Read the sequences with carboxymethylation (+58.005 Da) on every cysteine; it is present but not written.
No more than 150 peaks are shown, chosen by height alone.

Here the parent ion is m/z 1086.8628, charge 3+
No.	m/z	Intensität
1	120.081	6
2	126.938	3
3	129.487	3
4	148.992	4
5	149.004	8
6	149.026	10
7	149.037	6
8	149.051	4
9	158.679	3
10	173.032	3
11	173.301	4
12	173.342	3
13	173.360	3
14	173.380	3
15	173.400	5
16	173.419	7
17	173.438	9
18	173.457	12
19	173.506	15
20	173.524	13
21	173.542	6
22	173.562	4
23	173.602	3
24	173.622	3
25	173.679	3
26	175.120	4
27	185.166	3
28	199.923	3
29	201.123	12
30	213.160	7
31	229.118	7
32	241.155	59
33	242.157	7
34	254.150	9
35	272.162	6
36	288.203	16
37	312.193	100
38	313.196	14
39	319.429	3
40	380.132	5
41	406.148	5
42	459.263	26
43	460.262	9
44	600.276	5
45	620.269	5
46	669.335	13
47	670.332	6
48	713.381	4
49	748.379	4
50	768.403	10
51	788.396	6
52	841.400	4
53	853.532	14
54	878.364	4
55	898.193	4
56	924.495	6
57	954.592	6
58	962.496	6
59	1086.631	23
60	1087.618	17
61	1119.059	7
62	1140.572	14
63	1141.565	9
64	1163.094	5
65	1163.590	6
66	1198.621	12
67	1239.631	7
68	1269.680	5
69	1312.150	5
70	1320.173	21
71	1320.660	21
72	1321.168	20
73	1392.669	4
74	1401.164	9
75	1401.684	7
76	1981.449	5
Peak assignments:
- y1+, 175.120
- y2+, 288.203
- y5+, 669.335
- y6+, 768.403
- y8+, 924.495
- y10+, 1140.572
- y11+, 1239.631
- y14++, 748.379
- y21++, 1119.059
- y25++, 1320.173
- b2+, 241.155
- b3+, 312.193
- b4+, 459.263
- b5+, 620.269
- a2+, 213.160
- internal DL-CO, 201.123
- internal DL, 229.118
- internal AFC, 380.132
- internal FCP, 406.148
- imm. F, 120.081
- b2+ 13C, 242.157
- b3+ 13C, 313.196
- b4+ 13C, 460.262
- y5+ 13C, 670.332
Candidate: (fo)-LVAFCPFASSQVALENANAVSEGVVHEDLR
Conf.: toss-up, 40%
Alternatives: other [toss-up, 60%]
Precursor neutral mass: 3257.567 Da

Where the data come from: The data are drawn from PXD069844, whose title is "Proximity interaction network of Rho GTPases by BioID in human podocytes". Sampled organism(s): Homo sapiens. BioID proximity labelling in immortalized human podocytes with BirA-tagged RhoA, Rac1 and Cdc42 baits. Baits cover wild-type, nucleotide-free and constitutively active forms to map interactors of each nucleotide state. The sample: material: immortalized podocytes, streptavidin pulldown. Proteolytic enzyme: trypsin. The instrument was Orbitrap Fusion.